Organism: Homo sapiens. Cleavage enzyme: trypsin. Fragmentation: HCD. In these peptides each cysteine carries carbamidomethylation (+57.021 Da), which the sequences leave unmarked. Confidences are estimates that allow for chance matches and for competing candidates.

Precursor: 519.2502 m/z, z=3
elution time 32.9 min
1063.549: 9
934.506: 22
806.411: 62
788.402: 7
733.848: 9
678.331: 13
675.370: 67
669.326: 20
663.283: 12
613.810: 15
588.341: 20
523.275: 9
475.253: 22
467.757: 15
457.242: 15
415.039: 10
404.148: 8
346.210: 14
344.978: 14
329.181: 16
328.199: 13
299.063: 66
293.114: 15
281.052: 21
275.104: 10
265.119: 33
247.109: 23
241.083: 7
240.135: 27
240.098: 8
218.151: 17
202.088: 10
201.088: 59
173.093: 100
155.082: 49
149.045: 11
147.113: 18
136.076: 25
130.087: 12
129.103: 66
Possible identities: {"AEEYEKMSLEQAK": "near certain, 99%"}
Modified residues: none
Formula: C66H106N16O25S
Theoretical neutral mass: 1554.7236 Da
Matched intensity: 73%
Cleavages seen: 11 of 12
Protein match: mRNA cap guanine-N(7) methyltransferase (RNMT, O43148)
Protein positions: 7-19
Organism: Homo sapiens
Measured neutral mass: 1554.729 Da
Order not fixed by the main ion series: A1-E2
Fragment annotation:
- y1-H2O, 129.103
- y1-NH3, 130.087
- immonium Y, 136.076
- y1, 147.113
- a2, 173.093
- b2, 201.088
- y2, 218.151
- internal EY-CO, 265.119
- internal EY-H2O, 275.104
- internal EY, 293.114
- y3-H2O, 328.199
- y3-NH3, 329.181
- y3, 346.210
- y4-H2O, 457.242
- y8++, 467.757
- y4, 475.253
- y9-H2O++, 523.275
- y5, 588.341
- y10++, 613.810
- y11-H2O++, 669.326
- y6, 675.370
- y11++, 678.331
- y12-H2O++, 733.848
- y7-H2O, 788.402
- y7, 806.411
- y8, 934.506
- y9, 1063.549